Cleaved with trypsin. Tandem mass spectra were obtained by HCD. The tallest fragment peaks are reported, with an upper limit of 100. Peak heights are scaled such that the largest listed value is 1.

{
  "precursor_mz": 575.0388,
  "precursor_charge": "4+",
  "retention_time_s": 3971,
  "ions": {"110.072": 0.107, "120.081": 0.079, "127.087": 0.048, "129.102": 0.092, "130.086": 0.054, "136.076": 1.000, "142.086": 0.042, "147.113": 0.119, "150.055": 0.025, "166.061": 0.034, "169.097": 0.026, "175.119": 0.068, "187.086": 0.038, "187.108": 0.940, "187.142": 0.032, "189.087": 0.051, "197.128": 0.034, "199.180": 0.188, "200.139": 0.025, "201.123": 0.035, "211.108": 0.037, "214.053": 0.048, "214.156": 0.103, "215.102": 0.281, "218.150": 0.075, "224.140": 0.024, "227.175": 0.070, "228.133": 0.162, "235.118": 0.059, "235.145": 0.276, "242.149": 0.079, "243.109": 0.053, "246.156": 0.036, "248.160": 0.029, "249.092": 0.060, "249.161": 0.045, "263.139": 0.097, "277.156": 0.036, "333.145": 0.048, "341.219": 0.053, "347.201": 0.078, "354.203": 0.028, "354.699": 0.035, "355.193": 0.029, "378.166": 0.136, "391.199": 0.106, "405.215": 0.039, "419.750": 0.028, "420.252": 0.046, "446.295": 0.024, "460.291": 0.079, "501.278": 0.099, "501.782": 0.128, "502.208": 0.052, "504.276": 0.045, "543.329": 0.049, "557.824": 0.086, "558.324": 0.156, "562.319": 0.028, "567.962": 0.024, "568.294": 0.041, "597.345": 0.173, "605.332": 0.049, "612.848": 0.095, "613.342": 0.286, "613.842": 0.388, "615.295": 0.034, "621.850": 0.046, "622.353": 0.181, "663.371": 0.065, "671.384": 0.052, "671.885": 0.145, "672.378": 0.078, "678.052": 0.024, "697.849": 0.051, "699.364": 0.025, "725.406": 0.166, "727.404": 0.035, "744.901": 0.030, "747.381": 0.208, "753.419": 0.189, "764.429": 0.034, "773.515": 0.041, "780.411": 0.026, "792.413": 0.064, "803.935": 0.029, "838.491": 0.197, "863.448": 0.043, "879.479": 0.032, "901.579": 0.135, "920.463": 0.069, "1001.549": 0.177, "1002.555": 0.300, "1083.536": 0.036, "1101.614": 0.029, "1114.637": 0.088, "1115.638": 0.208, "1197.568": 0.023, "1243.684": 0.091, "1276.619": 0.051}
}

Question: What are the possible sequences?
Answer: {"NQMQIASTLLNYGAETNTVTK": "confident"}

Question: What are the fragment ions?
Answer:
147.113: y1 +K
248.160: y2 +T
562.319: y5 +NTV
663.371: y6 +T
792.413: y7 +E
863.448: y8 +A
920.463: y9 +G
1083.536: y10 +Y
1197.568: y11 +N
243.109: b2 +NQ
502.208: b4 +MQ
615.295: b5 +I
129.102: y1-18
130.086: y1-17
136.076: immonium Y
Probable second peptide in the scan: DVYVQLYLQHLTAR [z=3] - y1 175.119, b2 215.102, y2 246.156, y3 347.201, b3 378.166, y4 460.291, y5 597.345, y6 725.406, y7 838.491, y8 1001.549, y9 1114.637